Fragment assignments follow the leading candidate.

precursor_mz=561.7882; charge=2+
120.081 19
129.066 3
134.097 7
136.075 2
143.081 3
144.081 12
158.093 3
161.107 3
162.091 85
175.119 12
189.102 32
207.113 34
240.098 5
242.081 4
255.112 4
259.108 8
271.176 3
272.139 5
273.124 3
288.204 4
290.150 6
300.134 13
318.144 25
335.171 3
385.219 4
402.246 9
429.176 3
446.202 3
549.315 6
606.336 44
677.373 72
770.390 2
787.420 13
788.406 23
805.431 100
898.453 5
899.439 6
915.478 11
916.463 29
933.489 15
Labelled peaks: y1 (175.119), y2 (288.204), y3 (402.246), y4 (549.315), y5 (606.336), y6 (677.373), y7 (805.431), y8 (933.489), b2 (318.144), b3 (446.202), y1-NH3 (158.093), y2-NH3 (271.176), y3-NH3 (385.219), y7-NH3 (788.406), y8-NH3 (916.463), b2-H2O (300.134), b3-NH3 (429.176), a1 (162.091), a2 (290.150), int AG (129.066), immonium F (120.081)
Peptide call: (+42.01)-FQQAGFNLR
Estimated confidence: moderate, 80%
Other candidates: something unlisted (very low, 20%)
Neutral mass: 1121.562 Da

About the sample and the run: The sample originates from Homo sapiens. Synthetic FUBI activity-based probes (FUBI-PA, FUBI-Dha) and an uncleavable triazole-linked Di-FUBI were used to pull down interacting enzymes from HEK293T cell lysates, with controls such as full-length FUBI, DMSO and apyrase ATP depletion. Sample conditions: strain: HEK293T; material: cell lysate pulldown; extract: neutravidin affinity pulldown. Proteins were digested with trypsin. The peptides were measured on Orbitrap Exploris 480. Multiply charged fragments may be listed at their singly charged m/z, since the data were charge-deconvoluted.